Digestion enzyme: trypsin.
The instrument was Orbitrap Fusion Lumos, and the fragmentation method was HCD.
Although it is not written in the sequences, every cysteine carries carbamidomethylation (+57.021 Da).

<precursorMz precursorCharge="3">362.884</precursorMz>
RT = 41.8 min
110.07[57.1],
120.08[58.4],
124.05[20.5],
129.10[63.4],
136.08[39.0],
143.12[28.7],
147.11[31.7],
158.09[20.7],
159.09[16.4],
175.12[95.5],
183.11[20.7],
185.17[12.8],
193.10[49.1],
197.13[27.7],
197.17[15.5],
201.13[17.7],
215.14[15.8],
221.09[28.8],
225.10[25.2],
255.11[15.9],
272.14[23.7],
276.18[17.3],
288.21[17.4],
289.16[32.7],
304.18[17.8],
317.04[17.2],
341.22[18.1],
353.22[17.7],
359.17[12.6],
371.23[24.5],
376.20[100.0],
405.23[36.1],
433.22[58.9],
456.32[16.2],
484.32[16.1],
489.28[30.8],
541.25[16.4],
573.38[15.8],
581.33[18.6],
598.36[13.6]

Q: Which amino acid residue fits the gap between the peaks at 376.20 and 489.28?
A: Observed difference: 113.08. Matching residue: leucine or isoleucine (L/I). Residue mass: 113.08.

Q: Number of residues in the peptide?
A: A total of 9 residues.

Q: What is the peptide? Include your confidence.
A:
  KIEINLSNR (prob. 99%)

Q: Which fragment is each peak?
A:
376.20  y(3)
175.12  y(1)
289.16  y(2)
489.28  y(4)
371.23  b(3)
272.14  y(2)-NH3
158.09  y(1)-NH3
581.33  b(5)-NH3
341.22  internal-INL
353.22  b(3)-H2O
456.32  a(4)
484.32  b(4)
598.36  b(5)
359.17  y(3)-NH3

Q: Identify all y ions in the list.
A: y1, y2, y3 and y4.

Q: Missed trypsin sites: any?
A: missed=1; after K1.